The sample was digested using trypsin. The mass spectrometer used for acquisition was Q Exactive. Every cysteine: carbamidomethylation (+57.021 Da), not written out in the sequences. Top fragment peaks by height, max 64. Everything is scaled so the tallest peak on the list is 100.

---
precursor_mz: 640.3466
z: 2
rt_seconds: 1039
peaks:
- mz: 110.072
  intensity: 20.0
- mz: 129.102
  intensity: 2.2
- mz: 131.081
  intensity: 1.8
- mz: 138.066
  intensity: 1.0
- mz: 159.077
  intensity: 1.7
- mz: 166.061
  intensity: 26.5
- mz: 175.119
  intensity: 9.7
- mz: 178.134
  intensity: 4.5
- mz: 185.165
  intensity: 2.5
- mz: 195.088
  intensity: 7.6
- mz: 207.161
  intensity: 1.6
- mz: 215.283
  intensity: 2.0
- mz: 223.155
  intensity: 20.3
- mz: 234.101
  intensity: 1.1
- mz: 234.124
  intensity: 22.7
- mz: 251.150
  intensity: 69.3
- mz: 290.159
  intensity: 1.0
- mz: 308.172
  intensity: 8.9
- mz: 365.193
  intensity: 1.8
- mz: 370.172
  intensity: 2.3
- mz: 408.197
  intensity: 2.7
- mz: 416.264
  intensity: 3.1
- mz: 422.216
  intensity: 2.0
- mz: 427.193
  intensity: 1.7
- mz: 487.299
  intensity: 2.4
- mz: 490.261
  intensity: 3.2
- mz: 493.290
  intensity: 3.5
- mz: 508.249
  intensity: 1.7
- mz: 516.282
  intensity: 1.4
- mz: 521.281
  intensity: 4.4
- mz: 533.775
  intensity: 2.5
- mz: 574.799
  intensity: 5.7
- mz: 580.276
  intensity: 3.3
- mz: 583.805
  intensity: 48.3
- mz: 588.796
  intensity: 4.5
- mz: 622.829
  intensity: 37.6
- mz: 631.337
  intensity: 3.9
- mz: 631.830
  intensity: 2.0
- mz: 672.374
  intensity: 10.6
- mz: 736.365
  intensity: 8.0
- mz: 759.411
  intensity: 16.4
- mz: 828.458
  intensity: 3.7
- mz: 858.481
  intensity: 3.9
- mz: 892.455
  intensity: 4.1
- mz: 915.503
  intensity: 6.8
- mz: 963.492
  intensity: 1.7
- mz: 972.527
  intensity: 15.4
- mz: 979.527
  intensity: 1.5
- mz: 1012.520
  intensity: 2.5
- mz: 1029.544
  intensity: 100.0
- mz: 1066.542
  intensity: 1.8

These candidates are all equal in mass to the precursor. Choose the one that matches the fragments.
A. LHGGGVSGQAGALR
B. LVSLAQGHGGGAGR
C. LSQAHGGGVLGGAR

A. b and y ions with a match: 15 for A, 2 for B and 2 for C.

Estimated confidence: 0.99
Fragment annotation: 110.07: H immonium, 175.12: y1, 195.09: int. HG, 223.16: a2, 251.15: b2, 290.16: b3-H2O, 308.17: b3, 365.19: b4, 416.26: y4, 422.22: b5, 487.30: y5, 493.29: a6, 521.28: b6, 574.80: y13-H2O++, 583.81: y13++, 631.34: p-H2O++, 631.83: p-NH3++, 672.37: y7, 759.41: y8, 858.48: y9, 915.50: y10, 972.53: y11, 1012.52: y12-NH3, 1029.54: y12